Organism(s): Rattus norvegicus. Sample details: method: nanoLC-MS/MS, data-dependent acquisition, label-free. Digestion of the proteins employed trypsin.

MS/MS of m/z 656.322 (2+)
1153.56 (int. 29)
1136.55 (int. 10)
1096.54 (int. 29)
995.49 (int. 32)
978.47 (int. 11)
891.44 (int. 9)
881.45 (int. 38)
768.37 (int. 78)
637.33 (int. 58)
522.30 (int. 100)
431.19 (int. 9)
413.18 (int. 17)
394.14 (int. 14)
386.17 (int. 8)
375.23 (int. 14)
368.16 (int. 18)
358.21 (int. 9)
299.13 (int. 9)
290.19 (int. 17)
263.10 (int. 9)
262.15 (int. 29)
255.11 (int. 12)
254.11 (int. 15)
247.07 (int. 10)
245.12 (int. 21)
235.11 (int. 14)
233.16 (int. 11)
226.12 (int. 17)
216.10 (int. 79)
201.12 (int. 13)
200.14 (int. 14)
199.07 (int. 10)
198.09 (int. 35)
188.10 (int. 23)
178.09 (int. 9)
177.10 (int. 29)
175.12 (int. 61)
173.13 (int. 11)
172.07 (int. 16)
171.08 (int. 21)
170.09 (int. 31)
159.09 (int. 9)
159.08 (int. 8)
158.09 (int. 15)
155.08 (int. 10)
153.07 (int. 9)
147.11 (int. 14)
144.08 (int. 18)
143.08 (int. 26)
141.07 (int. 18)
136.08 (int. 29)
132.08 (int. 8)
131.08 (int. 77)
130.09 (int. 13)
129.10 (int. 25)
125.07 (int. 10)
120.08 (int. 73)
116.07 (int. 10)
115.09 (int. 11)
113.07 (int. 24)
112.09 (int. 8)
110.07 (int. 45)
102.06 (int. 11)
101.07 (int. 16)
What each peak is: {"y1": 175.12, "y2": 262.15, "y3": 375.23, "y4": 522.30, "y5": 637.33, "y6": 768.37, "y7": 881.45, "y8": 995.49, "y9": 1096.54, "y10": 1153.56, "b1": 159.08, "b2": 216.10, "b4": 431.19, "y1-NH3": 158.09, "y2-NH3": 245.12, "y3-NH3": 358.21, "y8-NH3": 978.47, "y10-NH3": 1136.55, "b2-H2O": 198.09, "b3-H2O": 299.13, "b4-H2O": 413.18, "a1": 131.08, "a2": 188.10, "int LS-CO": 173.13, "int LS": 201.12, "int DF-CO": 235.11, "int MD": 247.07, "int DF": 263.10, "int MDF": 394.14, "imm. R-NH3": 112.09, "imm. F": 120.08}
Hits:
#1 [+57.0215]-TGTNLMDFLSR 90%
PTMs: carbamidomethylation on the N-terminus
Chemical formula: C55H90N16O19S
Monoisotopic mass: 1310.6289 Da
Protein: Apolipoprotein A-II (Apoa2, P04638)
Protein's organism: Rattus norvegicus
Stretches of unproven order: none